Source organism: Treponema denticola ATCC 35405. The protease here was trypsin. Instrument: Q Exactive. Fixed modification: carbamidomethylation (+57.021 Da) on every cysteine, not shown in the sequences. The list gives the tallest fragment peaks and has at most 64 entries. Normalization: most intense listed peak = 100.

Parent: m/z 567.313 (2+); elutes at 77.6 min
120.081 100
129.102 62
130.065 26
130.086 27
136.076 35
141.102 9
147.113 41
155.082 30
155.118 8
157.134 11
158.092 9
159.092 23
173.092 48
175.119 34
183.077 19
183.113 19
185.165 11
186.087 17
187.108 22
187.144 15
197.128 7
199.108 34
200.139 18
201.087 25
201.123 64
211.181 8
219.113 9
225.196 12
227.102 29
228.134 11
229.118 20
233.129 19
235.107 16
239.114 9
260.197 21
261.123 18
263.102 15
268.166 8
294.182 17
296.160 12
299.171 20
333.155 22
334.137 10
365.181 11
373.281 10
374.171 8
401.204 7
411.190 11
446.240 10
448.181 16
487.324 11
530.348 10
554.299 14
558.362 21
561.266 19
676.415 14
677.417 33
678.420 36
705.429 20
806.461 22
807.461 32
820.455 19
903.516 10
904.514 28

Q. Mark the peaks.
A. 147.113 y(1); 260.197 y(2); 373.281 y(3); 487.324 y(4); 558.362 y(5); 705.429 y(6); 820.455 y(7); 201.087 b(2); 129.102 y(1)-H2O; 130.086 y(1)-NH3; 183.077 b(2)-H2O; 296.160 b(3)-H2O; 411.190 b(4)-H2O; 173.092 a(2); 299.171 int(ANL); 333.155 int(FAN); 334.137 int(DFA); 446.240 int(FANL); 448.181 int(DFAN); 120.081 Imm-F

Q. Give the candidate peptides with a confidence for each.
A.
  EALDFANLLK (near certain, 99%)